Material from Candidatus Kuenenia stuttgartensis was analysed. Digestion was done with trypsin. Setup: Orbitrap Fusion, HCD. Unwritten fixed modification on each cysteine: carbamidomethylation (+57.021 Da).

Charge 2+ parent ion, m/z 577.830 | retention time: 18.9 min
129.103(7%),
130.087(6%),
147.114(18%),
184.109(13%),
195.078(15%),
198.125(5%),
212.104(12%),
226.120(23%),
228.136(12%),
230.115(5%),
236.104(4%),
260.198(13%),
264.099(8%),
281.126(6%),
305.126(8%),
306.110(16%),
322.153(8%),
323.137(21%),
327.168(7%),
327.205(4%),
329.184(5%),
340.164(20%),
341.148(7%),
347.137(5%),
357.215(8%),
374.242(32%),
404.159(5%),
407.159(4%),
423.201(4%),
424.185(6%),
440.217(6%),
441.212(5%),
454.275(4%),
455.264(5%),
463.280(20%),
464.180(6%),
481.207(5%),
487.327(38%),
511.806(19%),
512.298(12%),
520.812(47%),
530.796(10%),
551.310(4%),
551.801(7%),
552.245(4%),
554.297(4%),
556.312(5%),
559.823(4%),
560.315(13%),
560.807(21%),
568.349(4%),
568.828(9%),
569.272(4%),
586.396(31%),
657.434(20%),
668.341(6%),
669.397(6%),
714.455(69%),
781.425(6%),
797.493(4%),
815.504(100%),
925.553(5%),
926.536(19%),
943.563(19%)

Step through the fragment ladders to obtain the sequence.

The neutral mass calculated from the precursor m/z 577.830 and charge 2+ is 1153.645 Da.

From a start of water plus a proton (19.018), the y ions read from the C-terminal end:
y1 147.114: +128.096 = K
y2 260.198: +113.084 = L/I
y3 374.242: +114.044 = N
y4 487.327: +113.085 = L/I
y5 586.396: +99.069 = V
y6 657.434: +71.038 = A
y7 714.455: +57.021 = G
y8 815.504: +101.049 = T
y9 943.563: +128.059 = Q
From the last y ion up to MH+: 211.09 = maybe N + P; order not shown

b series (read from the N-terminus; start 1.007, a proton):
b2 212.104: +211.097 = maybe N + P; order not shown
b3 340.164: +128.060 = Q
b4 441.212: +101.048 = T
b 569.272: +128.060 = maybe Q, or A + G; order not shown
b 668.341: +99.069 = V
b 781.425: +113.084 = L/I
End of the b ladder to MH+ - H2O: 355.22 = a gap that this step does not resolve

The steps fix (211.097 Da)QTGAVLNLK, where a mass stands for residues that they leave open. Read L as L or I.

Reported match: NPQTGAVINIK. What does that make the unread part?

211.097 Da is NP, whose residues add up to 211.096.
Total: 1153.646 Da calculated, 1153.645 Da from the precursor.

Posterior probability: 0.99
Peak annotations:
  129.103 y1-H2O
  130.087 y1-NH3
  147.114 y1
  184.109 a2
  195.078 b2-NH3
  198.125 PQ-CO internal
  212.104 b2
  226.120 PQ internal
  228.136 IN internal
  230.115 QT internal
  260.198 y2
  322.153 b3-H2O
  323.137 b3-NH3
  327.168 PQT internal
  327.205 VIN internal
  329.184 TGAV internal
  340.164 b3
  357.215 y3-NH3
  374.242 y3
  423.201 b4-H2O
  424.185 b4-NH3
  441.212 b4
  463.280 y9-H2O^2+
  481.207 b5-NH3
  487.327 y4
  511.806 y10-H2O^2+
  512.298 y10-NH3^2+
  520.812 y10^2+
  552.245 b6-NH3
  554.297 PQTGAV internal
  568.828 precursor-H2O^2+
  569.272 b6
  586.396 y5
  657.434 y6
  668.341 b7
  714.455 y7
  781.425 b8
  797.493 y8-H2O
  815.504 y8
  925.553 y9-H2O
  926.536 y9-NH3
  943.563 y9